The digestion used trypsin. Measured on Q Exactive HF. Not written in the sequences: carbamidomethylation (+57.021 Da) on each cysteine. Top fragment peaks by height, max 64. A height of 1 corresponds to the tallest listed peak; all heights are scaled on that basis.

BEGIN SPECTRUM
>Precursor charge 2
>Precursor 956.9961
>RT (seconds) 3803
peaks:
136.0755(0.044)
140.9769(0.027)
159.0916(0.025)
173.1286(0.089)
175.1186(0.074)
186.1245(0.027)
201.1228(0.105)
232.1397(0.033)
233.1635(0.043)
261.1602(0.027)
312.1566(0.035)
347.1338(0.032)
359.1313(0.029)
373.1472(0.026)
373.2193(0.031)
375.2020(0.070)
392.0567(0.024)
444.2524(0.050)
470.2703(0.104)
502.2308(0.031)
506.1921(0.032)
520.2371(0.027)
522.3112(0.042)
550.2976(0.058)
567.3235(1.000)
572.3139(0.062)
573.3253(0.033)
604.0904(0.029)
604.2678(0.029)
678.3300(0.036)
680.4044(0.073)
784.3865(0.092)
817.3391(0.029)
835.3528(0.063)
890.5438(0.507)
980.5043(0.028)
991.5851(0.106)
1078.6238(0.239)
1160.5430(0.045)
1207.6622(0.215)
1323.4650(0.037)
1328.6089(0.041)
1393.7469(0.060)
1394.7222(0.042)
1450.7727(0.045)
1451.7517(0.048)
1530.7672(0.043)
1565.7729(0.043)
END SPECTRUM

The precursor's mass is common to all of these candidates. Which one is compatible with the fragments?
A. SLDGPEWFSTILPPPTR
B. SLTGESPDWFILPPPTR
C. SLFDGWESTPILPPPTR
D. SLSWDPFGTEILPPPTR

C = SLFDGWESTPILPPPTR.

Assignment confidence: very strong
Fragment assignments: 159.09 (imm W); 173.13 (a2+); 175.12 (y1+); 201.12 (b2+); 233.16 (internal LF-CO); 261.16 (internal LF); 359.13 (internal DGW); 373.15 (internal GWE); 373.22 (y3+); 470.27 (y4+); 502.23 (b5-H2O+); 520.24 (b5+); 550.30 (y5-NH3+); 567.32 (y5+); 680.40 (y6+); 817.34 (b7-H2O+); 835.35 (b7+); 890.54 (y8+); 991.59 (y9+); 1078.62 (y10+); 1207.66 (y11+); 1393.75 (y12+); 1450.77 (y13+); 1565.77 (y14+)